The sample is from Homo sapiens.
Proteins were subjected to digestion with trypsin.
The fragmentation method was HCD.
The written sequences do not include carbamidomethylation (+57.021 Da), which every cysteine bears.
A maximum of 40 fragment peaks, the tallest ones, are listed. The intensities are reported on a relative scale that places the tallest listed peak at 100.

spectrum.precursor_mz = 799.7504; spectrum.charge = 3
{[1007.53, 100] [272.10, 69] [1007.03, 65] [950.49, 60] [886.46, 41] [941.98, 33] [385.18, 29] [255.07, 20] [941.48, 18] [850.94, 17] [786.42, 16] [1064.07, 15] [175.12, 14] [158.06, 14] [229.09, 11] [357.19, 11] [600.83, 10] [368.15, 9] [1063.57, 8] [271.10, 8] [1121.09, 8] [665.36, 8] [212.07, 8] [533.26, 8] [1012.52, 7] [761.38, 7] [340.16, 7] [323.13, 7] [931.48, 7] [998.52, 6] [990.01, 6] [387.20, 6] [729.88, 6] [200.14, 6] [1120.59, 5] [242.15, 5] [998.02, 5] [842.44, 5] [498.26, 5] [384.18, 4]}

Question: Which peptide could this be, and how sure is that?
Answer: [Carbamyl]-NNLLQAELEELRAVVEQTER, probability 99%

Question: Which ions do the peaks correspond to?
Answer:
1007.53 y17²⁺ 13C
272.10 b2
1007.03 y17²⁺
950.49 y16²⁺
886.46 y15²⁺
941.98 y16-NH3²⁺
385.18 b3
255.07 b2-NH3
941.48 y16-H2O²⁺
850.94 y14²⁺
786.42 y13²⁺
1064.07 y18²⁺ 13C
175.12 y1
158.06 b1
357.19 a3
600.83 y10²⁺
368.15 b3-NH3
1063.57 y18²⁺
1121.09 y19²⁺ 13C
665.36 y11²⁺
533.26 y4
761.38 y6
931.48 y8
998.52 y17-NH3²⁺
387.20 y3-H2O
729.88 y12²⁺
1120.59 y19²⁺
242.15 internal LQ
998.02 y17-H2O²⁺
842.44 y7-H2O
498.26 b4

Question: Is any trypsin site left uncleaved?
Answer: The missed-cleavage count is 1, with no cut after R12.